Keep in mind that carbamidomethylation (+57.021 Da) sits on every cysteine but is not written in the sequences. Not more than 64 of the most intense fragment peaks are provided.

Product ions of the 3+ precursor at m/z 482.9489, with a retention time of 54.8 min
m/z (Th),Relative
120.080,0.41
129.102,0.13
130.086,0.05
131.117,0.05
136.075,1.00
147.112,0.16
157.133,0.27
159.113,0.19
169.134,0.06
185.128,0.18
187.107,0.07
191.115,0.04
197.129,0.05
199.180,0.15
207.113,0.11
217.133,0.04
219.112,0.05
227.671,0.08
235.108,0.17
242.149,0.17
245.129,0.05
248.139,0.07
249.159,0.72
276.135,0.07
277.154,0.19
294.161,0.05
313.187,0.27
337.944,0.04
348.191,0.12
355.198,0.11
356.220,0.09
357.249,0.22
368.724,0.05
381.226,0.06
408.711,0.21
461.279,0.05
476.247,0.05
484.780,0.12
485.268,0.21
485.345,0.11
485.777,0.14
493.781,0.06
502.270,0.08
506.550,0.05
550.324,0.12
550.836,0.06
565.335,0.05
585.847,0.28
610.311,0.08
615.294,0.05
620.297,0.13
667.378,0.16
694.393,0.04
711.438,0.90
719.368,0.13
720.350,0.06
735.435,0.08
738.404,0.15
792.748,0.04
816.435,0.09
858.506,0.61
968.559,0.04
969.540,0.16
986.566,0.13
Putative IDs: {"LYALQFPEKPLK": "confident, 99%"}
Elemental formula: C71H111N15O17 | Theoretical neutral mass: 1445.8282 Da | Error: -2.3 ppm | Cleavages seen: 9 of 11 | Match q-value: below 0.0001 | Protein match: Galactose-3-O-sulfotransferase 2 (GAL3ST2, Q9H3Q3) | Location: 380-391 | Measured neutral mass: 1445.825 Da | Order not fixed by the main ion series: P7-E8, P10-L11
Marked peaks: 136.075 immonium Y; 711.438 y6; 249.159 a2; 858.506 y7; 120.080 immonium F; 585.847 y10^2+; 157.133 internal AL-CO; 313.187 internal ALQ; 357.249 y3; 485.268 y8-NH3^2+; 277.154 b2; 185.128 internal AL; 242.149 internal LQ; 235.108 internal YA; 969.540 y8-NH3; 667.378 y11^2+; 147.112 y1; 986.566 y8; 129.102 y1-H2O; 348.191 b3; 484.780 y8-H2O^2+; 550.324 y9^2+; 485.345 y4; 207.113 internal YA-CO; 355.198 internal PEK; 816.435 b7-NH3; 356.220 y6^2+; 248.139 internal QF-CO; 276.135 internal QF; 493.781 y8^2+; 245.129 internal FP; 476.247 internal YALQ; 461.279 b4; 565.335 internal PEKPL; 130.086 y1-NH3; 968.559 y8-H2O; 217.133 internal FP-CO

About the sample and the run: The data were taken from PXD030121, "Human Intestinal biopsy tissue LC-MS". Source organism: Homo sapiens. Conditions of this sample: material: colon biopsy tissue; clinical group: severe ulcerative colitis; treatment: none (no infliximab history). The protease here was trypsin. Fragmentation was carried out by HCD, with Orbitrap Exploris 480 as the instrument.